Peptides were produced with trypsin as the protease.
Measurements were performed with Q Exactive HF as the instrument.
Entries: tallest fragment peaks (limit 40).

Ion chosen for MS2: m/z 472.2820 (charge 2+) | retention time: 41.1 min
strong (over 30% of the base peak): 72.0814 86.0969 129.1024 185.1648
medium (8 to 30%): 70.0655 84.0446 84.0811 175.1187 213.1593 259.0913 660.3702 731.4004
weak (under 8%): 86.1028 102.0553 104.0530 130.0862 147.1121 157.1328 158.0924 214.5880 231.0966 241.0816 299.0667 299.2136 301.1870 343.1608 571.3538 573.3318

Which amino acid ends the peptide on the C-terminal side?
Arginine, symbol R.

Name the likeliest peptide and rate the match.
1. VLASGLVER - 95%

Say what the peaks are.
y1 +R 175.1187
y5 573.3318
y6 +S 660.3702
y7 +A 731.4004
b2 +VL 213.1593
y1-NH3 158.0924
a2 185.1648
immonium V 72.0814
immonium E-H2O 84.0446
immonium L/I 86.0969
immonium E 102.0553

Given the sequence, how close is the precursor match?
The theoretical value, m/z 472.2822, yields a relative error of -0.4 ppm.

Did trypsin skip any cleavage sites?
Missed cleavages: none.

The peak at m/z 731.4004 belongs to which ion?
The ion observed at m/z 731.4004 is y7. It represents the last 7 residues (ASGLVER), charge 1+.